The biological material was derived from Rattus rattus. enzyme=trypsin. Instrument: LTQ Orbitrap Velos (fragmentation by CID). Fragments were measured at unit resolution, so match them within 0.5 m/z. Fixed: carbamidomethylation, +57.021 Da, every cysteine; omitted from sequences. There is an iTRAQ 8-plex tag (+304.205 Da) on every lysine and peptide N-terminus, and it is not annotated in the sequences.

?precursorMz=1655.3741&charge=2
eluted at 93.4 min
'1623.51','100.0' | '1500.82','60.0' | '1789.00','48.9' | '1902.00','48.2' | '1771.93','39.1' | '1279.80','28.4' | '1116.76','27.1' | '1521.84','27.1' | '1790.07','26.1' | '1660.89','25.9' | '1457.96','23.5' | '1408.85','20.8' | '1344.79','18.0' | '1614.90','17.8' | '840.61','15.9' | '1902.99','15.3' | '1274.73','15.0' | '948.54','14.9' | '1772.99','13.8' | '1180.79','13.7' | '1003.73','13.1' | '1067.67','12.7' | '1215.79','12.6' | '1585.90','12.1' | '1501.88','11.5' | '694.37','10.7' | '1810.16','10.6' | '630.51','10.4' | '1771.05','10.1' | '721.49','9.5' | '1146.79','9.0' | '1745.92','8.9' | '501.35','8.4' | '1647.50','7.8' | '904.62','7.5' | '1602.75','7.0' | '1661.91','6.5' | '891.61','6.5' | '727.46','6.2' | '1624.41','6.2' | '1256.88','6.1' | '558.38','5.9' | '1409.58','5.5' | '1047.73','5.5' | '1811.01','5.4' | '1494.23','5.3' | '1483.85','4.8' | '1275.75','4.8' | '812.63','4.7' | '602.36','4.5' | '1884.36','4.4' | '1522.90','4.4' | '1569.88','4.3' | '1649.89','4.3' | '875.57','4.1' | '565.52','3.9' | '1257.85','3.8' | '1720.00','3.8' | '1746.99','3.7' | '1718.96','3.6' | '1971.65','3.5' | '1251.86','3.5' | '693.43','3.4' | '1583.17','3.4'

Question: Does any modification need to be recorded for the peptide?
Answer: Yes, the peptide is modified: oxidation on M2.

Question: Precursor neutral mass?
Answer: The expression (m/z − 1.00728) × 2 evaluates to 3308.734 Da.

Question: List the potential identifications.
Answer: LM[+15.9949]EPIYLVEIQCPEQVVGGIYGVLNR, probability 99%

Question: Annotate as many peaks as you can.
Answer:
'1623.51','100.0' [none] | '1500.82','60.0' [y14] | '1789.00','48.9' [y16] | '1902.00','48.2' [y17] | '1771.93','39.1' [y16-17] | '1279.80','28.4' [b8] | '1116.76','27.1' [none] | '1521.84','27.1' [b10] | '1790.07','26.1' [y16 13C] | '1660.89','25.9' [y15] | '1457.96','23.5' [none] | '1408.85','20.8' [b9] | '1344.79','18.0' [none] | '1614.90','17.8' [none] | '840.61','15.9' [none] | '1902.99','15.3' [y17 13C] | '1274.73','15.0' [y12] | '948.54','14.9' [y9] | '1772.99','13.8' [y16-17 13C] | '1180.79','13.7' [b7] | '1003.73','13.1' [none] | '1067.67','12.7' [b6] | '1215.79','12.6' [none] | '1585.90','12.1' [none] | '1501.88','11.5' [y14 13C] | '694.37','10.7' [b3] | '1810.16','10.6' [b12] | '630.51','10.4' [none] | '1771.05','10.1' [none] | '721.49','9.5' [y6] | '1146.79','9.0' [y11] | '1745.92','8.9' [none] | '501.35','8.4' [y4] | '1647.50','7.8' [none] | '904.62','7.5' [b5] | '1602.75','7.0' [none] | '1661.91','6.5' [y15 13C] | '891.61','6.5' [y8] | '727.46','6.2' [none] | '1624.41','6.2' [none] | '1256.88','6.1' [y12-18] | '558.38','5.9' [y5] | '1409.58','5.5' [none] | '1047.73','5.5' [y10] | '1811.01','5.4' [b12 13C] | '1494.23','5.3' [none] | '1483.85','4.8' [y14-17] | '1275.75','4.8' [y12 13C] | '812.63','4.7' [none] | '602.36','4.5' [none] | '1884.36','4.4' [none] | '1522.90','4.4' [b10 13C] | '1569.88','4.3' [none] | '1649.89','4.3' [b11] | '875.57','4.1' [none] | '565.52','3.9' [b2] | '1257.85','3.8' [y12-18 13C] | '1720.00','3.8' [none] | '1746.99','3.7' [none] | '1718.96','3.6' [none] | '1971.65','3.5' [none] | '1251.86','3.5' [a8] | '693.43','3.4' [y13-18(2+)] | '1583.17','3.4' [none]

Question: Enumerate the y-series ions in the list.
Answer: y4, y5, y6, y8, y9, y10, y11, y12, y14, y15, y16 and y17.

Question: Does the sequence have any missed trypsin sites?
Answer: None.

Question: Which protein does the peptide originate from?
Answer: Elongation factor 2 (Eef2, P05197, Rattus norvegicus), residues 740 to 765; the same sequence is also encoded elsewhere (other genes: 1).